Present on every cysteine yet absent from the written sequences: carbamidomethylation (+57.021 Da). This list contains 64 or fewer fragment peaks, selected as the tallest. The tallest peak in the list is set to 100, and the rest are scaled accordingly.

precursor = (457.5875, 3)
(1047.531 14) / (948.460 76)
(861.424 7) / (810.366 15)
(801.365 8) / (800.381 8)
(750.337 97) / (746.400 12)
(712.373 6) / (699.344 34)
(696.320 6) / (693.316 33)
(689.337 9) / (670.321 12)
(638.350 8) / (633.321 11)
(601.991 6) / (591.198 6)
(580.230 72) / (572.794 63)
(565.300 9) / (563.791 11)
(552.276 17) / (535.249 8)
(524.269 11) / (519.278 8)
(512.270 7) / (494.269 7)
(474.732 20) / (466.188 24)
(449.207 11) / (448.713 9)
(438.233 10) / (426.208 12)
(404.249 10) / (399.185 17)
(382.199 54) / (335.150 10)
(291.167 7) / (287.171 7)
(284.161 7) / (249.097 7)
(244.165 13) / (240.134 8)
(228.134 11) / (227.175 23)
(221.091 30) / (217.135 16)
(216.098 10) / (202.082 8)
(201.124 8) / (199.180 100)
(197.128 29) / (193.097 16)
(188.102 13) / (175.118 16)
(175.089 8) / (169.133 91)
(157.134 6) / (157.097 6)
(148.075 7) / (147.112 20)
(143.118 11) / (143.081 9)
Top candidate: LIPVSDINDKEK (secure)
Modified residues: none; Molecular formula: C60H103N15O21; Precursor mass error: -3.4 ppm; Backbone bonds with an ion: 9 of 11; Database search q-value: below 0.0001; Precursor neutral mass: 1369.741 Da
Annotation: 147.112: y(1), 199.180: a(2), 227.175: b(2), 284.161: int PVS, 382.199: y(10)^3+, 399.185: int PVSD, 404.249: y(3), 474.732: y(8)^2+, 512.270: int PVSDI, 519.278: y(4), 524.269: y(9)^2+, 563.791: y(10)-H2O^2+, 572.794: y(10)^2+, 633.321: y(5), 746.400: y(6), 861.424: y(7), 948.460: y(8), 1047.531: y(9)
Probable second peptide in the scan: YGLNMCR [z=2] - 175.118: y(1), 221.091: b(2), 335.150: y(2), 466.188: y(3), 580.230: y(4), 693.316: y(5), 750.337: y(6)

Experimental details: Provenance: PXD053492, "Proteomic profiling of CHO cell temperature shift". The sample was sourced from Cricetulus griseus. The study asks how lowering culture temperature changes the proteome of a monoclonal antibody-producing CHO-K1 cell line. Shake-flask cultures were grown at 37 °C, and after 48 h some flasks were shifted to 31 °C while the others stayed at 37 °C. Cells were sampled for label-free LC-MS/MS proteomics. Experimental condition: strain: CHO-K1 (monoclonal antibody producing); material: cells; medium: SFM-II; treatment: temperature shift to 31 °C. The peptides result from digestion with trypsin. Data were collected with HCD fragmentation on Orbitrap Eclipse.